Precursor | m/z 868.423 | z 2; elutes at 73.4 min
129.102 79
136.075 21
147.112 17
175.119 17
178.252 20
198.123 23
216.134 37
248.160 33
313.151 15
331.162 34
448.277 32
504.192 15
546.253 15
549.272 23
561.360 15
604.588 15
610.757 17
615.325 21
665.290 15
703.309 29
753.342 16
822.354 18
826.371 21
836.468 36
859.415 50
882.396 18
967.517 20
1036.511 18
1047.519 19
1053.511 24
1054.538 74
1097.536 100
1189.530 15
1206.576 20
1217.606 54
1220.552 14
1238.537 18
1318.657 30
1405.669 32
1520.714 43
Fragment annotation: 147.11 [y1]; 248.16 [y2]; 448.28 [y4]; 561.36 [y5]; 836.47 [y8]; 967.52 [y9]; 1054.54 [y10]; 1217.61 [y11]; 1318.66 [y12]; 1405.67 [y13]; 1520.71 [y14]; 216.13 [b2]; 331.16 [b3]; 129.10 [y1-18]; 198.12 [b2-18]; 313.15 [b3-18]; 859.42 [precursor-18^2+]; 136.08 [imm. Y]
Peptide call: SKDSTYSMSSTLSLTK - firm
Formula: C72H122N18O29S; Monoisotopic mass: 1734.8346 Da; Bond coverage: 11 of 15; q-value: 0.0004; Observed mass: 1734.831 Da; Cleavage: one end was not made by the enzyme

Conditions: The proteins had been digested by trypsin. Fragmentation | HCD.